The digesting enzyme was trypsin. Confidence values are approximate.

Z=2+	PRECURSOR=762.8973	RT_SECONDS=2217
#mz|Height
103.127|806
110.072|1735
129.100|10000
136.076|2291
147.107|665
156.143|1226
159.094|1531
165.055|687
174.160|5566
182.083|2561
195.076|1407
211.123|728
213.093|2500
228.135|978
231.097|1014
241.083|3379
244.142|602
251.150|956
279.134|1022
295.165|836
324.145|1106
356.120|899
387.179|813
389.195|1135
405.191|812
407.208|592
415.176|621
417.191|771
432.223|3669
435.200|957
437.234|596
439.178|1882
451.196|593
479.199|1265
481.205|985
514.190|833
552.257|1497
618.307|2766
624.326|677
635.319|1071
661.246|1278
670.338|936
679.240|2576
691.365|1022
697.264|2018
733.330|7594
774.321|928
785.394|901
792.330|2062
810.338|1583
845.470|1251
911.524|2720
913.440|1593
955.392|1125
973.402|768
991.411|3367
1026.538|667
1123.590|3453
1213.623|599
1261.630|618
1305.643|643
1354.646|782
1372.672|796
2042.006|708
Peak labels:
ion	m/z
y1 +Y	182.083
y2 +P	279.134
y8	785.394
y11 +LGA	1026.538
y12 +P	1123.590
b2 +LN	228.135
imm H	110.072
imm Y	136.076
Best candidate: LNSSPLGAGALAGHPY
Reliability: strong, 90%
Also possible: n/a
Modifications: none
Formula: C68H105N19O21
Calculated mass: 1523.7732 Da
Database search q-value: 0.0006
Observed mass: 1523.780 Da
Specificity: one end was not made by the enzyme